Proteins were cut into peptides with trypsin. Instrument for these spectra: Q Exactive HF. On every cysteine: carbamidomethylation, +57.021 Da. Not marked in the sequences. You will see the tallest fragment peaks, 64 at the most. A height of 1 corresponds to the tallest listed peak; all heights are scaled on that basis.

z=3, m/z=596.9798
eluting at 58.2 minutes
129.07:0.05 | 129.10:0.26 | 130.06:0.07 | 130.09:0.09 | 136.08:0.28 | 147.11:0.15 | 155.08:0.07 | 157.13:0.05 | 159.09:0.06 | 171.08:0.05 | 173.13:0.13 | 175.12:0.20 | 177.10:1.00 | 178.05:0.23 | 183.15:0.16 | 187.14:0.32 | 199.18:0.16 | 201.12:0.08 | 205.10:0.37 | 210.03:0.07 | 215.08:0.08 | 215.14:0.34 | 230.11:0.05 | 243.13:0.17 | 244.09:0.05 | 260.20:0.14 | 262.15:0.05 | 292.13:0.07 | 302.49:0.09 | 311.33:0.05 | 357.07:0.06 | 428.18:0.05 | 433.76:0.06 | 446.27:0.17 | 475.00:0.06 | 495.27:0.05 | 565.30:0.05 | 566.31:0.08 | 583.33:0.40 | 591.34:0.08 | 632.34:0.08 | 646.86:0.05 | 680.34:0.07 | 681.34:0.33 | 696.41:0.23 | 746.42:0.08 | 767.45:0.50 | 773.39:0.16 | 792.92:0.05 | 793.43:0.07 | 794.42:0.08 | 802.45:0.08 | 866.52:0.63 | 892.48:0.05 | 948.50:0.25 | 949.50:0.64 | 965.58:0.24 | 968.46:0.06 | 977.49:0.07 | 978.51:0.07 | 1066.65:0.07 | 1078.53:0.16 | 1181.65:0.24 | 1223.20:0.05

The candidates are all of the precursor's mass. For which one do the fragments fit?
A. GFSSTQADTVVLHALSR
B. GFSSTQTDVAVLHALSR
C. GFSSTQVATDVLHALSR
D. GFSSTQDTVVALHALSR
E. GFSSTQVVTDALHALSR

GFSSTQDTVVALHALSR (D).

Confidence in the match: 99%
Labelled peaks: y1 = 175.12, y2 = 262.15, y4 = 446.27, y5 = 583.33, y6 = 696.41, y7 = 767.45, y8 = 866.52, y8++ = 433.76, y9 = 965.58, y10 = 1066.65, y11 = 1181.65, y11++ = 591.34, y15++ = 792.92, b2 = 205.10, b3 = 292.13, y5-NH3 = 566.31, y12-NH3++ = 646.86, a2 = 177.10, int(TV-CO) = 173.13, int(TV) = 201.12, int(TQ) = 230.11, int(QD) = 244.09